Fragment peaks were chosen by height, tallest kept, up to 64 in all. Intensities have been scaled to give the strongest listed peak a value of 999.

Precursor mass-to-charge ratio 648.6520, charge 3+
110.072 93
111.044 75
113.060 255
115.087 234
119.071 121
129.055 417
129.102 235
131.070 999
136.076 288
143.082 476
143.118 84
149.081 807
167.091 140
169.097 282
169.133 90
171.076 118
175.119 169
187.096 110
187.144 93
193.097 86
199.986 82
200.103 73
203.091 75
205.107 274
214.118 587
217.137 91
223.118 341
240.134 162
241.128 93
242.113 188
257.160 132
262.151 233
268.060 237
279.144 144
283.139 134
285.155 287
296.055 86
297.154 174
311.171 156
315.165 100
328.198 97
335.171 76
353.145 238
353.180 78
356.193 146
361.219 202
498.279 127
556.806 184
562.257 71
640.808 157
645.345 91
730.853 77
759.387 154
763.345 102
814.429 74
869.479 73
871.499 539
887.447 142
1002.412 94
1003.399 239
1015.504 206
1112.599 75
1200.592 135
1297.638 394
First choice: AAAAAAGYPGQQQNFHSVR (confident)
Elemental formula: C84H126N28O26 | Calculated mass: 1942.9398 Da
Ions assigned: 175.119 (y1), 361.219 (y3), 498.279 (y4), 645.345 (y5), 759.387 (y6), 887.447 (y7), 1015.504 (y8), 1200.592 (y10), 1297.638 (y11), 730.853 (y12²⁺), 143.082 (b2), 214.118 (b3), 285.155 (b4), 356.193 (b5), 257.160 (y2-NH3), 241.128 (y4-NH3²⁺), 640.808 (y11-NH3²⁺), 115.087 (a2), 328.198 (a5), 200.103 (int AAG), 283.139 (int PGQ), 110.072 (imm(H)), 136.076 (imm(Y))

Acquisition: The biological material was derived from Homo sapiens. Recorded for this sample: strain: BT-549; material: cells (chromatin lysate); health: triple-negative breast cancer; medium: RPMI 1640 with 10% FBS; treatment: anti-FOXC1 pull-down; extract: RIME immunoprecipitation, on-bead tryptic digest. Proteins were digested with trypsin. Fragmentation: HCD; instrument: Q Exactive HF.